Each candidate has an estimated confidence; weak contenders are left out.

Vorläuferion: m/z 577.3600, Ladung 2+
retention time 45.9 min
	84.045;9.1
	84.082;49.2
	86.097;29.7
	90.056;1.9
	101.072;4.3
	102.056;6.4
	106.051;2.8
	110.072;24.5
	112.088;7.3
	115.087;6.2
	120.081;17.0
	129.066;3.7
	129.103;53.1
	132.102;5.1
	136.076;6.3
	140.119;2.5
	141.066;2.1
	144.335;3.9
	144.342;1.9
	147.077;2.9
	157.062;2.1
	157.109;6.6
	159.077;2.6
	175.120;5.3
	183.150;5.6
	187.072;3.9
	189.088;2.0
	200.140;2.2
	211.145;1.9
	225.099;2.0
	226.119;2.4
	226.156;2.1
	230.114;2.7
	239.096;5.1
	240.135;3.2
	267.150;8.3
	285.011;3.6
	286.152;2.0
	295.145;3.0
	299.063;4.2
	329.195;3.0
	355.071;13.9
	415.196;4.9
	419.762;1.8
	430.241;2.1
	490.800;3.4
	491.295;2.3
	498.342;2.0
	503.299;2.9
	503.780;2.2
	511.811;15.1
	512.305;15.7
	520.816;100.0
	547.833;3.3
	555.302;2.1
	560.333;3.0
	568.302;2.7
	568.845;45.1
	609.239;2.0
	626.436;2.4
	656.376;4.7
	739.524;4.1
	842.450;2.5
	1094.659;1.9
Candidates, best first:
1. REEIKPIRL: 99%
Monoisotopic mass: 1152.6979 Da; Matched intensity: 34%; Source protein: Carnitine O-palmitoyltransferase 1, liver isoform (CPT1A, P50416); Position in protein: 288-296; Species: Homo sapiens
Peak annotations: y1 132.102; y4 498.342; y5 626.436; y6 739.524; b2 286.152; b3 415.196; b5 656.376; b8++ 511.811; b8-NH3++ 503.299; prec-NH3++ 568.845; Imm-E-H2O 84.045; Imm-K-NH3 84.082; Imm-L/I 86.097; Imm-E 102.056; Imm-R-NH3 112.088

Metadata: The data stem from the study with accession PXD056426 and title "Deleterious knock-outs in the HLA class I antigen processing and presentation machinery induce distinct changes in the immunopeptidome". Species sampled: Homo sapiens. HLA-I complexes immunoprecipitated with cross-linked W6/32 antibody from 10^8 cells, C18 desalting, iRT spike-in; Easy-nLC 1200 with 450 mm C18 column, 120 min gradient, Q Exactive HF-X, DDA Top20 and DIA. Sample conditions: strain: HAP1; material: cultured cells; extract: HLA class I immunopeptides (W6/32 immunoprecipitation). The samples were not digested with a protease. The method of fragmentation was HCD.